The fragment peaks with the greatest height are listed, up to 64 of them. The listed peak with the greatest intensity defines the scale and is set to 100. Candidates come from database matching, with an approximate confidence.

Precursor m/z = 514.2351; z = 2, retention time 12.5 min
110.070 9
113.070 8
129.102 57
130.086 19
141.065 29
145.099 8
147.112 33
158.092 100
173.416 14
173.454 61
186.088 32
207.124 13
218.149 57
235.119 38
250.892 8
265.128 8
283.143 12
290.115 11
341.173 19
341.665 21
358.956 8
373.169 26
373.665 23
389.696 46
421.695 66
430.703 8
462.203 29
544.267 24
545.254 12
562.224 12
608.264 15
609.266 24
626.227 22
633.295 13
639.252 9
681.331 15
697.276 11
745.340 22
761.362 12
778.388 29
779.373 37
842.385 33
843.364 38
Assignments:
imm(H): 110.070
y_1-H2O: 129.102
y_1-NH3: 130.086
y_1: 147.112
a_2: 158.092
b_2: 186.088
y_2: 218.149
b_3-H2O: 265.128
b_3: 283.143
y_6++: 373.169
y_7-CH4SO++: 389.696
y_7++: 421.695
y_5: 608.264
y_6-CH4SO: 681.331
y_6: 745.340
y_7-CH4SO: 778.388
y_7: 842.385
Plausible peptides:
- NAPHM[Oxidation]ENAK | 99%
Modified residues: oxidation on M5
Theoretical neutral mass: 1026.4553 Da
Error: +0.4 ppm
From protein: ABC transporter, solute-binding protein (HMPREF0397_0709, D5RBX4)
Position in protein: 277-285
Taxon: Fusobacterium nucleatum

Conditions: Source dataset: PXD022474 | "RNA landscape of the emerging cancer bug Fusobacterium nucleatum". The analysed material came from Fusobacterium nucleatum subsp. nucleatum ATCC 23726. The sample: strain: ATCC 23726. Protease for the digest: trypsin. MS2 spectra: HCD, acquired on Orbitrap Fusion.